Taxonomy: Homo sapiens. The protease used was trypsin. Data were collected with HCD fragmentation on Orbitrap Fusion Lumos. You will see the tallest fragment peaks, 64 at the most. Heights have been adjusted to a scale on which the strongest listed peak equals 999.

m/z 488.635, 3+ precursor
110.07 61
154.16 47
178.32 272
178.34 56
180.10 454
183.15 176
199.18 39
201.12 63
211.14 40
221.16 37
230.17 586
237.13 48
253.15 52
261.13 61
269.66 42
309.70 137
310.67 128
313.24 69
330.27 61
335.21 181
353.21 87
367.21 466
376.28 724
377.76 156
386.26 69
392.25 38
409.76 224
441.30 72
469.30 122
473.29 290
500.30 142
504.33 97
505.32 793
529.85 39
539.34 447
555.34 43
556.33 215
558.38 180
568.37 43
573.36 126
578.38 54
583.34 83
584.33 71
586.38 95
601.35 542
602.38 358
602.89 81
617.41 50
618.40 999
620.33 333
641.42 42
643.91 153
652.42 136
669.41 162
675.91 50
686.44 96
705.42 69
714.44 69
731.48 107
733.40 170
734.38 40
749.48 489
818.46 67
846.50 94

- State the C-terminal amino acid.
  Lysine, symbol K.

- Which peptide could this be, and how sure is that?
  1. IM[Oxidation]K[TMT6plex]DILEK[TMT6plex] | confident, 99%

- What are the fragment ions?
  376.28: y1; 505.32: y2; 618.40: y3; 731.48: y4; 675.91: y7²⁺; 261.13: b2; 309.70: b3²⁺; 367.21: b4²⁺; 846.50: b5; 643.91: y7-CH4SO²⁺; 601.35: b3-NH3; 669.41: b4-CH4SO; 586.38: internal K[TMT6plex]DI; 620.33: internal M[Oxidation]K[TMT6plex]D; 230.17: whole tag

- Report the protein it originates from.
  Heat shock protein HSP 90-alpha (HSP90AA1, P07900), residues 574 to 581.

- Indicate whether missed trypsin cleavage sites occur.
  1 (after K3).

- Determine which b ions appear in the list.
  b2, b3, b4 and b5.